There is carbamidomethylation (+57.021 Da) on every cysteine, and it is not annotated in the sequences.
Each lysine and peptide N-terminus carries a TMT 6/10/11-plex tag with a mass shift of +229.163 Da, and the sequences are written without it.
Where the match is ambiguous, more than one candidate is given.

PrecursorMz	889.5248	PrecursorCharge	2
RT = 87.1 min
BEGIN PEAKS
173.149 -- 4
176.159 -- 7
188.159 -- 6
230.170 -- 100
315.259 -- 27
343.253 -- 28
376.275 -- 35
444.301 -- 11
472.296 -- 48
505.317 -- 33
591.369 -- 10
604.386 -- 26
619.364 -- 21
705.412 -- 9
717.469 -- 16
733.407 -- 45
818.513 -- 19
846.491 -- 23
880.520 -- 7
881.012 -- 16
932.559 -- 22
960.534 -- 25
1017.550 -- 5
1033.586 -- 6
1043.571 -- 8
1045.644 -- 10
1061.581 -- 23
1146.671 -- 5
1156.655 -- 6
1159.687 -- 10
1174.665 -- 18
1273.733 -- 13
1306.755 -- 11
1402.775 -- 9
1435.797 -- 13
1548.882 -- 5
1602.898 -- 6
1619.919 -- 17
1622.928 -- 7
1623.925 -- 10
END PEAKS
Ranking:
1. IEFNLNTLVEK: very strong
PTMs: only the fixed ones
Calculated monoisotopic mass: 1777.0391 Da
Intensity explained: 91%
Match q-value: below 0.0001
Stretches of unproven order: none
Fragment annotation: 376.28: y1, 505.32: y2, 604.39: y3, 717.47: y4, 818.51: y5, 932.56: y6, 1045.64: y7, 1159.69: y8, 1306.76: y9, 1435.80: y10, 343.25: b1, 472.30: b2, 619.36: b3, 733.41: b4, 846.49: b5, 960.53: b6, 1061.58: b7, 1174.67: b8, 1273.73: b9, 1402.78: b10, 1043.57: b7-H2O, 1156.66: b8-H2O, 315.26: a1, 444.30: a2, 591.37: a3, 705.41: a4, 1033.59: a7, 1146.67: a8, 880.52: p-H2O²⁺, 881.01: p-NH3²⁺, 230.17: intact tag

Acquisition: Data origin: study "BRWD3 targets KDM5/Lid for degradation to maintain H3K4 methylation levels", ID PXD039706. Species sampled: Drosophila melanogaster. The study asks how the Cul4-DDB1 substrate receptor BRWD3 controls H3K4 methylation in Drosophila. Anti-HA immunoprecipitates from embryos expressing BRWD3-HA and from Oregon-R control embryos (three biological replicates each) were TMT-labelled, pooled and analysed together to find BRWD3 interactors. Enzyme used for proteolysis: trypsin. Instrument and fragmentation method: Orbitrap Fusion, HCD.